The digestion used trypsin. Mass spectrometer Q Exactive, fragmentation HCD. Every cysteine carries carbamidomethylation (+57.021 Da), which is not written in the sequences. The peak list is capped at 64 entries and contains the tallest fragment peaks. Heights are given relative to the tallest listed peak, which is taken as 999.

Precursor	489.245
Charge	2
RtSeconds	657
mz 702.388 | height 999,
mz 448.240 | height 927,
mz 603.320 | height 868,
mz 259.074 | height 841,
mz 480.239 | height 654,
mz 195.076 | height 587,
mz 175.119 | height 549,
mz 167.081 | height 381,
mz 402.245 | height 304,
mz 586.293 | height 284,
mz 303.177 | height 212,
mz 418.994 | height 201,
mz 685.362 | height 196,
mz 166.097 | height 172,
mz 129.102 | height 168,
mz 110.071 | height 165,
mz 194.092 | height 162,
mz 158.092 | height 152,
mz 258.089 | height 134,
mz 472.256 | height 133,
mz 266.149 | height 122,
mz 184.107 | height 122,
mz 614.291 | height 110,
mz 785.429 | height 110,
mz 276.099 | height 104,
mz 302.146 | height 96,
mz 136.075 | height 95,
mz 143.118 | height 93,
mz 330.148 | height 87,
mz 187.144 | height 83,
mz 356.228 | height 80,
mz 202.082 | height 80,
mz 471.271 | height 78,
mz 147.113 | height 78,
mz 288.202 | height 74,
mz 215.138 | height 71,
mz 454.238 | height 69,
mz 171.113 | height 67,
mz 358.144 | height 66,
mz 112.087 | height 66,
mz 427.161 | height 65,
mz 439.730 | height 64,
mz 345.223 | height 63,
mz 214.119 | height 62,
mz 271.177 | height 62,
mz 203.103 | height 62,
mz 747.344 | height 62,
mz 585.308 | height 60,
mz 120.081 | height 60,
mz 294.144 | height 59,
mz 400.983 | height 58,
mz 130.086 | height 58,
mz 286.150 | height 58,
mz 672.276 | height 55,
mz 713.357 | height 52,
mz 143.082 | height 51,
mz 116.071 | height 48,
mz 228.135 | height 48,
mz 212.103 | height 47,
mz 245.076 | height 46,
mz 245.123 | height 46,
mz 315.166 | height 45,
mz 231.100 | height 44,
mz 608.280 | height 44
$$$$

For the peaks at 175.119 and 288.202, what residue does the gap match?
The observed gap, 113.083, agrees with the residue mass of leucine or isoleucine (L/I), 113.084.

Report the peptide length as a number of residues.
The peptide is 9 residues long.

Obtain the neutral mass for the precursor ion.
That works out to 976.475 Da: (m/z − 1.00728) × 2.

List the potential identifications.
QM(ox)VNSGGIR
Match probability: 0.99

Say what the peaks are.
y1+ = 175.119, y2+ = 288.202, y3+ = 345.223, y4+ = 402.245, y6+ = 603.320, y7+ = 702.388, b2+ = 276.099, y1-NH3+ = 158.092, y2-NH3+ = 271.177, y5-H2O+ = 471.271, y6-H2O+ = 585.308, y6-NH3+ = 586.293, y7-NH3+ = 685.362, y8-CH4SO+ = 785.429, b2-CH4SO+ = 212.103, b2-H2O+ = 258.089, b2-NH3+ = 259.074, b3-NH3+ = 358.144, b7-H2O+ = 672.276, precursor-H2O++ = 480.239, internal GI-CO = 143.118, internal GI = 171.113, internal NS = 202.082, internal VN = 214.119, internal GGI = 228.135, internal SGGI = 315.166, Imm-R-NH3 = 112.087

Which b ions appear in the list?
b2.

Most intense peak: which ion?
It is y7+ at m/z 702.388: the last 7 residues (VNSGGIR), charge 1+.

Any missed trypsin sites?
None.